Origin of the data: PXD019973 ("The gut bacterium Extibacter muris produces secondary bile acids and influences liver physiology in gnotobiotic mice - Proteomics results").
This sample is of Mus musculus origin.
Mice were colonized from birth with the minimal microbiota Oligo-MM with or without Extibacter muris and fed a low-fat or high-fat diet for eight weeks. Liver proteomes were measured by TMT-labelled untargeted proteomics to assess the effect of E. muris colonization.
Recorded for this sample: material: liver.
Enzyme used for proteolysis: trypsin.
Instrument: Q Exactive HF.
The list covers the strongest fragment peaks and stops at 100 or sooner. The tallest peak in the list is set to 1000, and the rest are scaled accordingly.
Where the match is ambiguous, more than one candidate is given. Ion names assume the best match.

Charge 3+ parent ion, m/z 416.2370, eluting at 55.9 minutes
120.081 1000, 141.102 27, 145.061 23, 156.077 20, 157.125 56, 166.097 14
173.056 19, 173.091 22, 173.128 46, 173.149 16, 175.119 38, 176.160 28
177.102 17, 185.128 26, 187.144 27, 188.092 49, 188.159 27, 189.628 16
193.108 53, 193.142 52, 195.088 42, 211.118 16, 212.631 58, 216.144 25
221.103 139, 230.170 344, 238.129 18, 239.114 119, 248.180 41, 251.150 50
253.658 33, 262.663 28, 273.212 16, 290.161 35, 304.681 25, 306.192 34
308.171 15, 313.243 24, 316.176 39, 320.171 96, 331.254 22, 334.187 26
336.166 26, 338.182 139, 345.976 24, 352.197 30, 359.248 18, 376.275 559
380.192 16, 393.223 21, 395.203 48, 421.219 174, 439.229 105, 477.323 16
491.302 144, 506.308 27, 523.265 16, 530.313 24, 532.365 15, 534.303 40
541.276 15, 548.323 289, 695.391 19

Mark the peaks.
y1 +K[+229.1629] at 376.28 | y2 +D at 491.30 | y3 +G at 548.32 | y4 +F at 695.39 | b3 +SLH at 338.18 | b4 +T at 439.23 | y1-NH3 at 359.25 | y3-H2O at 530.31 | b3-H2O at 320.17 | b4-H2O at 421.22 | b5-H2O at 534.30 | a2 at 173.13 | internal GD-CO at 145.06 | internal GD at 173.06 | internal HT-CO at 211.12 | internal HT-H2O at 221.10 | internal HT at 239.11 | internal LH at 251.15 | internal LHT-H2O at 334.19 | internal LHT at 352.20 | immonium F at 120.08 | whole tag at 230.17

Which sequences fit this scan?
1) SLHTLFGDK[+229.1629] | 0.99